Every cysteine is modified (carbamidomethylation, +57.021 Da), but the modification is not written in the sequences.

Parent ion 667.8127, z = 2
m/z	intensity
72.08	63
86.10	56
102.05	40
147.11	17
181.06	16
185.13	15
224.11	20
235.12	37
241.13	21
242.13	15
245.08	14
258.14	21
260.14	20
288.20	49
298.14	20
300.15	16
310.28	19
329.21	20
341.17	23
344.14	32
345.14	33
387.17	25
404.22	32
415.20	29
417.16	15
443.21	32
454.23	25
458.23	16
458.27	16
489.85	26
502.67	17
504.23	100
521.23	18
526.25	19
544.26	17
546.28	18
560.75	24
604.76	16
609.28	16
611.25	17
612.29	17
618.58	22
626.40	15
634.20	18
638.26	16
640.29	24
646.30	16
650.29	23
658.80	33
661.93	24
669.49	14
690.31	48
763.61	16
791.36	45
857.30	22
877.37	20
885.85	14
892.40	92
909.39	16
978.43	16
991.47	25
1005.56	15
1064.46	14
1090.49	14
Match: EDVVTTWGGHPH
Estimated probability: 55%
Precursor neutral mass: 1333.611 Da
Assignments:
mz,ion
504.23,y5
892.40,y8
72.08,imm(V)
690.31,y6
791.36,y7
102.05,a1
235.12,y2-H2O
658.80,p-H2O 2+
344.14,b3
443.21,b4
387.17,y7-H2O 2+
991.47,y9
526.25,b5-H2O
544.26,b5
1064.46,b10-H2O

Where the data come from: The biological source of the sample is Haloferax mediterranei ATCC 33500. Experimental condition: strain: R-4 (ATCC 33500); material: membrane fraction (detergent micelles); genotype: wild type; treatment: anaerobic with 50 mM nitrate (denitrifying); time: 6 days anaerobic incubation; medium: 20% salt water with 0.5% yeast extract; extract: Triton X-100 solubilised membrane proteins; method: reversed-phase peptide LC, positive ESI QTOF, Auto MS/MS. Digestion protease: trypsin. Fragmentation type: CID.